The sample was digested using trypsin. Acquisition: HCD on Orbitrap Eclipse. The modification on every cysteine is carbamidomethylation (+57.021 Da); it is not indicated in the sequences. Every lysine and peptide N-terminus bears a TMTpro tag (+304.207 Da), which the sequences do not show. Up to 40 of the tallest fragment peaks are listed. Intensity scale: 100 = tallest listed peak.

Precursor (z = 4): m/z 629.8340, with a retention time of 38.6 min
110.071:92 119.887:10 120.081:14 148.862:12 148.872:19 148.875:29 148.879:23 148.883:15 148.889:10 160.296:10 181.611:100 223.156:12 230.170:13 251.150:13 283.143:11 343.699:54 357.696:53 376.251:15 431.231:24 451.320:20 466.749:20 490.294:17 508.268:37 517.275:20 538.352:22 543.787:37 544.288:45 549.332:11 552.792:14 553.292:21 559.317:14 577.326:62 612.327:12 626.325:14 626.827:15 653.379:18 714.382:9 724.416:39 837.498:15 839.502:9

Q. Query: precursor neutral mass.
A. Result 2515.307 Da; calc: (m/z − 1.00728) × 4.

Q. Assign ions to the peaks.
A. 451.320 y1, 538.352 y2, 653.379 y3, 724.416 y4, 837.498 y5, 376.251 b1, 490.294 b2, 577.326 b3, 714.382 b4, 357.696 b4++, 431.231 b5++, 466.749 b6++, 517.275 b7++, 552.792 b8++, 626.325 b9++, 559.317 b3-H2O, 508.268 b7-H2O++, 543.787 b8-H2O++, 549.332 a3, 223.156 HL-CO internal, 251.150 HL internal, 110.071 imm(H), 120.081 imm(F), 544.288 b8-H2O++ M+1, 626.827 b9++ M+1

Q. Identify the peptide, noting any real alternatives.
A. ANSHFATAFYQHLADSK
Conf.: 99%